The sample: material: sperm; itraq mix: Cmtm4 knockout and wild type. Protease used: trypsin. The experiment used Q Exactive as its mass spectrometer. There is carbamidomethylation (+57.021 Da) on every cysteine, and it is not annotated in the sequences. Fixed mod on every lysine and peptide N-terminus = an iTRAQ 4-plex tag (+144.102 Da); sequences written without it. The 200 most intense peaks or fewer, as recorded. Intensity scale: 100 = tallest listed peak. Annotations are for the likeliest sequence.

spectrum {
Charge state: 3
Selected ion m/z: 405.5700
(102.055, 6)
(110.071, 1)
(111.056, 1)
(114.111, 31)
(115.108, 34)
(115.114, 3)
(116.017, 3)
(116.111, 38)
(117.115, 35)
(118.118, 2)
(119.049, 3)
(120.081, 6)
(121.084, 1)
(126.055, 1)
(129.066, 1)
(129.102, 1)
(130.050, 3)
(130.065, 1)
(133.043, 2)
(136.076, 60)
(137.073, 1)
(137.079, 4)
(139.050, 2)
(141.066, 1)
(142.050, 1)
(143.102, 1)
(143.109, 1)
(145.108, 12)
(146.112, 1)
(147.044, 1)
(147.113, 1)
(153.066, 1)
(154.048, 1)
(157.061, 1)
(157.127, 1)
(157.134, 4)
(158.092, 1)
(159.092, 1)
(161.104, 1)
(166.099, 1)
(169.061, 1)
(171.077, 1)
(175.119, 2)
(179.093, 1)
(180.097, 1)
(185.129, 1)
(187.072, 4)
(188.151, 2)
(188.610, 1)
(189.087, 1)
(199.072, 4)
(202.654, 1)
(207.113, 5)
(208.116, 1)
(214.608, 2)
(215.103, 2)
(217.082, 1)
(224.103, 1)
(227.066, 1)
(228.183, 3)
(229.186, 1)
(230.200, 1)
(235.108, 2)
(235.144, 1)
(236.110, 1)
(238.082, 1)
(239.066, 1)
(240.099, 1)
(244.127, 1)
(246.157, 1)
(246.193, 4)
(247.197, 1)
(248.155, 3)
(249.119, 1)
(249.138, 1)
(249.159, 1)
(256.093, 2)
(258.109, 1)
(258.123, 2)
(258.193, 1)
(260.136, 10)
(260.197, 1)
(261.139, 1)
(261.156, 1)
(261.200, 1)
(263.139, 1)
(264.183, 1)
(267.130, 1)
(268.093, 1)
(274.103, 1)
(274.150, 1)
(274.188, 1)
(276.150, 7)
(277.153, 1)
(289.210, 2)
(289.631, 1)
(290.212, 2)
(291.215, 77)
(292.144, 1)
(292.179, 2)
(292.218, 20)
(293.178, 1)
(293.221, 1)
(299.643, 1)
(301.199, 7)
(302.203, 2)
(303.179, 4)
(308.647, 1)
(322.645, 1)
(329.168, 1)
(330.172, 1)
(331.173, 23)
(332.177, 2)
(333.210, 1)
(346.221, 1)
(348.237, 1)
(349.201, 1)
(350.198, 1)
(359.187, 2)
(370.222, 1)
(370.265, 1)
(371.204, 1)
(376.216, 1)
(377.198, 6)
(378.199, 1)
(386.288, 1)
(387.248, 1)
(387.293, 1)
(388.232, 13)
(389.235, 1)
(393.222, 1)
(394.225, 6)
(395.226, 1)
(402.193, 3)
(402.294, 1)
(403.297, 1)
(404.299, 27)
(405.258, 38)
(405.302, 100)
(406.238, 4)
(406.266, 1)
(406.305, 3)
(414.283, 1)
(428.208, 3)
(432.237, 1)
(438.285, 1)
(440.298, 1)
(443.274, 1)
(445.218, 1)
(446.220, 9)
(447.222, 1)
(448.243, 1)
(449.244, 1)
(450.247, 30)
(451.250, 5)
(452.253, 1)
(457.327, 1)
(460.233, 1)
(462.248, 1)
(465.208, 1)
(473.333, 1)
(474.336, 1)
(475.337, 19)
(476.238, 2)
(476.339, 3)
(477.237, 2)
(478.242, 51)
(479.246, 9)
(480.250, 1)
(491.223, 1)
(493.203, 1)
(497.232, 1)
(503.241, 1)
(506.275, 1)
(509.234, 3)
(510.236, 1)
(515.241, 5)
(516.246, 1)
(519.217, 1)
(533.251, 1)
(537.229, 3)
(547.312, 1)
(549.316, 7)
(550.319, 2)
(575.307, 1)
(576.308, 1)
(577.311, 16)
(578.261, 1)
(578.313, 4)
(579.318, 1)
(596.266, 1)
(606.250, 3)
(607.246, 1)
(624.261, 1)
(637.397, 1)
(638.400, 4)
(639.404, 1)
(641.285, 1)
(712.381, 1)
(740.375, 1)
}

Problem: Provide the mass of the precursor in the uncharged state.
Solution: It comes to 1213.688 Da, via (m/z − 1.00728) × 3.

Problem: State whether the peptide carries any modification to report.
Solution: None.

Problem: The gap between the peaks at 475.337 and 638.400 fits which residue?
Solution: Between the peaks lies a gap of 163.063, matching tyrosine (Y), for which the residue mass is 163.063.

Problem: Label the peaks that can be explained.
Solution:
- y1 +K, 291.215
- y2^2 +I, 202.654
- y3 +A, 475.337
- y4 +Y, 638.400
- b1 +D, 260.136
- b2 +A, 331.173
- b3 +F, 478.242
- b4 +V, 577.311
- b5 +Y, 740.375
- y1-NH3, 274.188
- y2-H2O, 386.288
- y3-H2O, 457.327
- b3-H2O, 460.233
- a2, 303.179
- a3, 450.247
- a4, 549.316
- a5, 712.381
- internal AI-CO, 157.134
- internal AI, 185.129
- internal YA-CO, 207.113
- internal YA, 235.108
- internal VY-CO, 235.144
- internal VY, 263.139
- F immonium, 120.081
- Y immonium, 136.076
- tag ion, 145.108
- tag reporter, 114.111
- tag reporter, 115.108
- tag reporter, 115.114
- tag reporter, 116.111
- tag reporter, 117.115
- tag reporter 13C, 118.118
- F immonium 13C, 121.084
- Y immonium 13C, 137.079
- tag ion 13C, 146.112
- internal YA-CO 13C, 208.116
- internal YA 13C, 236.110
- b1 13C, 261.139
- y1 13C, 292.218
- y1 13C2, 293.221
- b2 13C, 332.177
- a3 13C, 451.250
- a3 13C2, 452.253
- y3 13C, 476.339
- b3 13C, 479.246
- b3 13C2, 480.250
- a4 13C, 550.319
- b4 13C, 578.313
- b4 13C2, 579.318
- y4 13C, 639.404

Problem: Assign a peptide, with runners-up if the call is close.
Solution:
1. DAFVYAIK: high

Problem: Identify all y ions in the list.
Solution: y1, y2, y3 and y4.

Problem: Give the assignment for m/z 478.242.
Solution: Peak at m/z 478.242, assigned b3: the first 3 residues (DAF), charge 1+.

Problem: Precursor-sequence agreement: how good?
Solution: Calculated m/z 405.5723 implies an error of -5.6 ppm.